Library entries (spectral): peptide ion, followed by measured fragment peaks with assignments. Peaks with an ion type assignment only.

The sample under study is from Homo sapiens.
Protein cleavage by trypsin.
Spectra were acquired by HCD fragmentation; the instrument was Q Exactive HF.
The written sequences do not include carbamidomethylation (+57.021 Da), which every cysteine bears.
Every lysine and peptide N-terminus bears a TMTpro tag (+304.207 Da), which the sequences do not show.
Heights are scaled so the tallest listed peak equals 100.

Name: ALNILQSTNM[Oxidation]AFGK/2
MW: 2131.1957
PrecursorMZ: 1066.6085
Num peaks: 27
305.2146 37 cleaved tag
348.2567 24 a1+
376.2519 91 b1+
451.3205 53 y1+
489.3361 76 b2+
508.3424 86 y2+
603.3796 100 b3+
655.4116 61 y3+
688.4686 30 a4+
716.4641 98 b4+
726.4496 38 y4+
809.4885 18 y5-CH4SO+
829.5482 70 b5+
923.5261 18 y6-CH4SO+
957.6064 55 b6+
987.5301 9 y6+
1024.5765 17 y7-CH4SO+
1034.6089 56 parent-CH4SO++
1044.6378 13 b7+
1111.6077 40 y8-CH4SO+
1127.6748 10 b8-H2O+
1175.6085 18 y8+
1239.6644 24 y9-CH4SO+
1259.7269 14 b9+
1352.7505 26 y10-CH4SO+
1416.7555 11 y10+
1579.8827 9 y12-CH4SO+
Certainty: 0.99

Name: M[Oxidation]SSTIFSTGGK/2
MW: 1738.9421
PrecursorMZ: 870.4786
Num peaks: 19
305.2148 29 cleaved tag
451.3209 29 y1+
452.2507 16 b1+
475.2850 10 b2-CH4SO+
508.3423 21 y2+
565.3640 41 y3+
663.3649 29 b4-CH4SO+
666.4122 29 y4+
727.3627 16 b4+
753.4442 40 y5+
776.4489 29 b5-CH4SO+
838.4808 100 parent-CH4SO++
840.4470 13 b5+
900.5133 43 y6+
923.5179 23 b6-CH4SO+
1010.5499 11 b7-CH4SO+
1013.5974 15 y7+
1201.6742 13 y9+
1288.7140 12 y10+
Certainty: 0.99

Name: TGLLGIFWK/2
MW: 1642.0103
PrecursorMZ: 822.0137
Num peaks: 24
120.0814 10 imm(F)
159.0919 11 imm(W)
305.2148 38 cleaved tag
378.2679 10 a1+
406.2629 36 b1+
451.3208 96 y1+
463.2845 43 b2+
548.3739 34 a3+
576.3689 79 b3+
637.4008 69 y2+
661.4608 11 a4+
689.4531 59 b4+
746.4745 100 b5+
784.4694 89 y3+
831.5632 26 a6+
859.5594 73 b6+
897.5518 14 y4+
954.5753 43 y5+
978.6390 8 a7+
1006.6276 45 b7+
1067.6593 19 y6+
1164.7112 8 a8+
1192.7101 12 b8+
1237.7666 15 y8+
Certainty: 0.99